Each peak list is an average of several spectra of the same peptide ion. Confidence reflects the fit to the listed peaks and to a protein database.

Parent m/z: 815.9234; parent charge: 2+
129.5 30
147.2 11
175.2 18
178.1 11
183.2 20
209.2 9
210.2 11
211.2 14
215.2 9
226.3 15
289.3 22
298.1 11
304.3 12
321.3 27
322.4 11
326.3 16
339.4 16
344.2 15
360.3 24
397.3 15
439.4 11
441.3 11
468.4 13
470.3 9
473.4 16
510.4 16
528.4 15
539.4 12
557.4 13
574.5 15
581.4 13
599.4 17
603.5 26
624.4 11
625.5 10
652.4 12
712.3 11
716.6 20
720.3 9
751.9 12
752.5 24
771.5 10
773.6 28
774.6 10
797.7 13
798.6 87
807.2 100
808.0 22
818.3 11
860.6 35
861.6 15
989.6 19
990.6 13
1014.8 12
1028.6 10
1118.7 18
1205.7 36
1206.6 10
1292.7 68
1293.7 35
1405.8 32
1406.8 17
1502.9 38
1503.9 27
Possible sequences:
- KPLSSEESGLGSGNLR: 99%
Modified residues: none | Elemental formula: C67H115N21O26 | Matched intensity: 54% | Backbone bonds with an ion: 11 of 15
Peak labels: 175.2: y(1) | 209.2: b(2)-NH3 | 226.3: b(2) | 321.3: b(3)-H2O | 339.4: b(3) | 441.3: y(4)-H2O | 528.4: y(5)-H2O | 603.5: y(6) | 624.4: b(6)-H2O | 716.6: y(7) | 771.5: b(7) | 773.6: y(8) | 774.6: y(8) isotope | 807.2: parent-H2O++ | 860.6: y(9) | 861.6: y(9) isotope | 989.6: y(10) | 990.6: y(10) isotope | 1028.6: b(10) | 1118.7: y(11) | 1205.7: y(12) | 1206.6: y(12) isotope | 1292.7: y(13) | 1293.7: y(13) isotope | 1405.8: y(14) | 1406.8: y(14) isotope | 1502.9: y(15) | 1503.9: y(15) isotope

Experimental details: Sample from Zea mays. The experiment used HCD for fragmentation. Fragment masses are of low resolution, good to about 0.5 m/z.